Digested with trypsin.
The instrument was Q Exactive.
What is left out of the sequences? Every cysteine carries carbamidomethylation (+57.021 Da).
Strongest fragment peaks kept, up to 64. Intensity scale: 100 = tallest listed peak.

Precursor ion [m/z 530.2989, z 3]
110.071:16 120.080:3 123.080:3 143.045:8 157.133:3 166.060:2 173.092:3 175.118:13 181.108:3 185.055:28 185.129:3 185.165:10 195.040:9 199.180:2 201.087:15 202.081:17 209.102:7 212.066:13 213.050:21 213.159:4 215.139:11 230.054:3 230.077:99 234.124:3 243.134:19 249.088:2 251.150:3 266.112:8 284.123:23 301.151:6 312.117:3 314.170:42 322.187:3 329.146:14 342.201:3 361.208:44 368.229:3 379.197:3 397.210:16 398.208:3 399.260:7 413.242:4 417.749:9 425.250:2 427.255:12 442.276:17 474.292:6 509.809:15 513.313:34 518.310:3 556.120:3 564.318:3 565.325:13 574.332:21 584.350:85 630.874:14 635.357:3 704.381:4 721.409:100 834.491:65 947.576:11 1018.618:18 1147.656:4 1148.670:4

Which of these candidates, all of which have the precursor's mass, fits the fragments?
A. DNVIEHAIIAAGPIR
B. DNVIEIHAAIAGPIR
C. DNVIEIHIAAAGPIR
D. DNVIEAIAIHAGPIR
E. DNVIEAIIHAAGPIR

Chosen: E (DNVIEAIIHAAGPIR). The number of matched b and y ions is 11 for A, 10 for B, 11 for C, 14 for D and 17 for E.

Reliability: almost certain
Interpreted peaks: 110.07: immonium H, 157.13: internal AI-CO, 173.09: internal EA-CO, 175.12: y1, 181.11: internal HA-CO, 185.13: internal AI, 185.17: internal VI-CO, 201.09: internal EA, 202.08: a2, 209.10: internal HA, 212.07: b2-H2O, 213.05: b2-NH3, 213.16: internal VI, 215.14: internal IE-CO, 230.08: b2, 243.13: internal IE, 251.15: internal IH, 301.15: a3, 312.12: b3-NH3, 314.17: internal IEA, 322.19: internal IHA, 329.15: b3, 342.20: internal VIE, 361.21: y7(2+), 368.23: y3-NH3, 413.24: internal VIEA, 417.75: y8(2+), 425.25: y4-NH3, 427.26: internal IEAI, 442.28: y4, 474.29: y9(2+), 509.81: y10(2+), 513.31: y5, 565.33: y11-H2O(2+), 574.33: y11(2+), 584.35: y6, 630.87: y12(2+), 704.38: y7-NH3, 721.41: y7, 834.49: y8, 947.58: y9, 1018.62: y10, 1147.66: y11